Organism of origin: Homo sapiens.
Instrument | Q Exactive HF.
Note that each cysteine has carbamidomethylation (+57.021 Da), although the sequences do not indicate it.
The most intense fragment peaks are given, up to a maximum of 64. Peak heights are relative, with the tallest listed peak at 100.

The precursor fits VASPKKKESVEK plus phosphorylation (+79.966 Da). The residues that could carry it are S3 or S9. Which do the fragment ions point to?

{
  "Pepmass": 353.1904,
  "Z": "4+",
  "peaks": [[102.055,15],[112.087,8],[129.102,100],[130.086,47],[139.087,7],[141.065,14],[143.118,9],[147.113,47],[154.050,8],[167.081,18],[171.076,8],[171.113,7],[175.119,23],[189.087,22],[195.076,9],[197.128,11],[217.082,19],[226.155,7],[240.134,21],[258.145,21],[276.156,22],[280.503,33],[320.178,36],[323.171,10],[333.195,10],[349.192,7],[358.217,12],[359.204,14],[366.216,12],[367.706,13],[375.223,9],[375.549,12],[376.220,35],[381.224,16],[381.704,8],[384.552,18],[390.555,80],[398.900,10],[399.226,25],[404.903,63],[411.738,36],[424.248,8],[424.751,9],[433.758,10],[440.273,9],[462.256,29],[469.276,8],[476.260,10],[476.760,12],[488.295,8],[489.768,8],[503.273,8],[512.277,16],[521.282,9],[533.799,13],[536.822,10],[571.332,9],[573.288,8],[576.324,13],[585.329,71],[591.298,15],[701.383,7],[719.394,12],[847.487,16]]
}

The modification is placed on S3, which gives VAS[Phospho]PKKKESVEK. The site that agrees with y4 at 462.256, y5 at 591.298 and y7 at 847.487 is S3 and not S9.

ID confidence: firm
Fragment ions: 102.06 [immonium E]; 129.10 [y1-18]; 130.09 [y1-17]; 143.12 [a2]; 147.11 [y1]; 171.11 [b2]; 240.13 [b3-98]; 258.15 [y2-18]; 276.16 [y2]; 358.22 [y9(3+)]; 375.22 [y3]; 424.25 [y7(2+)]; 462.26 [y4]; 469.28 [b9-98(2+)]; 488.30 [y8(2+)]; 536.82 [y9(2+)]; 571.33 [y10-98(2+)]; 573.29 [y5-18]; 591.30 [y5]; 701.38 [y6-18]; 719.39 [y6]; 847.49 [y7]